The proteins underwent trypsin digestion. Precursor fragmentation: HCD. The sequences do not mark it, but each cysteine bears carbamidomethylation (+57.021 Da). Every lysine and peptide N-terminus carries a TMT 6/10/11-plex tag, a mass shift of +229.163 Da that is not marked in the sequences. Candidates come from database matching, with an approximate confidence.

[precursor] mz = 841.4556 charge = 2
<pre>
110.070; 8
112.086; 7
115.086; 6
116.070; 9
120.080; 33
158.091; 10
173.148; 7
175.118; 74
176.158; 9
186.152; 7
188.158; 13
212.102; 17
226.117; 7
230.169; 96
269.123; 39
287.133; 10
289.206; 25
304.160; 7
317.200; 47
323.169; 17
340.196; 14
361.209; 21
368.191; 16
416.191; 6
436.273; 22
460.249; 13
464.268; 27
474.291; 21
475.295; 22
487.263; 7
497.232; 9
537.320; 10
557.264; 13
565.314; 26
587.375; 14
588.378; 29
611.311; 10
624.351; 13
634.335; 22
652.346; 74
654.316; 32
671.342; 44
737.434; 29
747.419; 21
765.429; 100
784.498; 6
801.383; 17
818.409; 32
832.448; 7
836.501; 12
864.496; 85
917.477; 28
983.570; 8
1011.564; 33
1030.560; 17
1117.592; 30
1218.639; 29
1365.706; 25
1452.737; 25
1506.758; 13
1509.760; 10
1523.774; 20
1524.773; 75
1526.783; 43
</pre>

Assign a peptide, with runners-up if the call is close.
SFTSLVFPNGVER, probability 0.99

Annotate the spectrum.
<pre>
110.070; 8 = unknown
112.086; 7 = imm(R-NH3)
115.086; 6 = unknown
116.070; 9 = unknown
120.080; 33 = imm(F)
158.091; 10 = y1-NH3+
173.148; 7 = unknown
175.118; 74 = y1+
176.158; 9 = unknown
186.152; 7 = unknown
188.158; 13 = unknown
212.102; 17 = internal PN
226.117; 7 = unknown
230.169; 96 = whole tag
269.123; 39 = internal PNG
287.133; 10 = y2-NH3+
289.206; 25 = a1+
304.160; 7 = y2+
317.200; 47 = b1+
323.169; 17 = unknown
340.196; 14 = unknown
361.209; 21 = unknown
368.191; 16 = internal PNGV
416.191; 6 = internal FPNG
436.273; 22 = a2+
460.249; 13 = y4+
464.268; 27 = b2+
474.291; 21 = unknown
475.295; 22 = unknown
487.263; 7 = unknown
497.232; 9 = internal PNGVE
537.320; 10 = a3+
557.264; 13 = y5-NH3+
565.314; 26 = b3+
587.375; 14 = unknown
588.378; 29 = unknown
611.311; 10 = unknown
624.351; 13 = a4+
634.335; 22 = b4-H2O+
652.346; 74 = b4+
654.316; 32 = y6-NH3+
671.342; 44 = y6+
737.434; 29 = a5+
747.419; 21 = b5-H2O+
765.429; 100 = b5+
784.498; 6 = unknown
801.383; 17 = y7-NH3+
818.409; 32 = y7+
832.448; 7 = parent-H2O++
836.501; 12 = a6+
864.496; 85 = b6+
917.477; 28 = y8+
983.570; 8 = a7+
1011.564; 33 = b7+
1030.560; 17 = y9+
1117.592; 30 = y10+
1218.639; 29 = y11+
1365.706; 25 = y12+
1452.737; 25 = unknown
1506.758; 13 = unknown
1509.760; 10 = unknown
1523.774; 20 = unknown
1524.773; 75 = unknown
1526.783; 43 = unknown
</pre>

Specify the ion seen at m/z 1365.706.
m/z: 1365.706 | Ion: y12+ | Description: the last 12 residues (FTSLVFPNGVER), charge 1+

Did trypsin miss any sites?
None were missed.